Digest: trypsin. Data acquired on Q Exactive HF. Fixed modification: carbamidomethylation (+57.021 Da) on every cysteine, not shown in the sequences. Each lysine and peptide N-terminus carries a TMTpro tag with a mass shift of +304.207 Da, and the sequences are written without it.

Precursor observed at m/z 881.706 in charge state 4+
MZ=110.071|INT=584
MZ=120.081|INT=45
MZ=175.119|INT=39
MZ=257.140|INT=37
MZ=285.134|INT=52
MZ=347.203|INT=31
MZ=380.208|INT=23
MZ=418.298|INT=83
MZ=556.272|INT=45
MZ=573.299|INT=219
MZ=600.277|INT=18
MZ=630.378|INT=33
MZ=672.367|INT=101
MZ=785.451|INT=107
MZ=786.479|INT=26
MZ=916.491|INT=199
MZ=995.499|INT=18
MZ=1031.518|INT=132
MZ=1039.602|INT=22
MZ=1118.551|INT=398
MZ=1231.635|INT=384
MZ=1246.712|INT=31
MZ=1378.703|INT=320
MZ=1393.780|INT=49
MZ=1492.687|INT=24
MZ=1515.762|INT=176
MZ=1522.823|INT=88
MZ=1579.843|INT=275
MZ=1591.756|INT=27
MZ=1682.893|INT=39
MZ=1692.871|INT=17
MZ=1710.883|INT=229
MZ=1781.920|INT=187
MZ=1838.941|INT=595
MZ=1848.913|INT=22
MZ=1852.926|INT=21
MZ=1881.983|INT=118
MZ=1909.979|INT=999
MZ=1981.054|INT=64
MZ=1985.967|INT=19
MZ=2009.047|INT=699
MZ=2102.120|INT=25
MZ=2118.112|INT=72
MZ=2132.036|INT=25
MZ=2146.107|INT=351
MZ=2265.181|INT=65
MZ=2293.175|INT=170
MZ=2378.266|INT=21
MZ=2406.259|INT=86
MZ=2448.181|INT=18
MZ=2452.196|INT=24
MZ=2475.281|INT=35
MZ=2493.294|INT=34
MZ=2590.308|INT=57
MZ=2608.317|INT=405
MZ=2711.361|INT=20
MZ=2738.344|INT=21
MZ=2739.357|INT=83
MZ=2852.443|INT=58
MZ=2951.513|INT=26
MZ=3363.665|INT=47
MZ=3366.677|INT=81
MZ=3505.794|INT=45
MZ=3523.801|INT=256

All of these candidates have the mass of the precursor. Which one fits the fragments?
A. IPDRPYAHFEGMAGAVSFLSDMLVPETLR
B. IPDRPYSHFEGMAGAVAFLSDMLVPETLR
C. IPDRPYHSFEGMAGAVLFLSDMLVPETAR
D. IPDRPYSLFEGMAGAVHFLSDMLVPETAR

D
Matches among the b and y ions: 5 for A, 5 for B, 22 for C and 32 for D.

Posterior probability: 99%
Explained peaks:
- 175.119: y1
- 347.203: y3
- 573.299: y5
- 672.367: y6
- 785.451: y7
- 916.491: y8
- 1031.518: y9
- 1118.551: y10
- 1231.635: y11
- 1378.703: y12
- 1515.762: y13
- 2738.344: y25
- 418.298: b1
- 630.378: b3
- 786.479: b4
- 1246.712: b8
- 1393.780: b9
- 1522.823: b10
- 1579.843: b11
- 1710.883: b12
- 1781.920: b13
- 1838.941: b14
- 1909.979: b15
- 2009.047: b16
- 2146.107: b17
- 2293.175: b18
- 2406.259: b19
- 2493.294: b20
- 2608.317: b21
- 2739.357: b22
- 2852.443: b23
- 2951.513: b24
- 556.272: y5-17
- 1692.871: b12-18
- 2475.281: b20-18
- 2590.308: b21-18
- 1682.893: a12
- 1881.983: a15
- 1981.054: a16
- 2118.112: a17
- 2265.181: a18
- 2378.266: a19
- 2711.361: a22
- 3523.801: parent
- 257.140: HF-28 internal
- 285.134: HF internal
- 110.071: imm(H)
- 120.081: imm(F)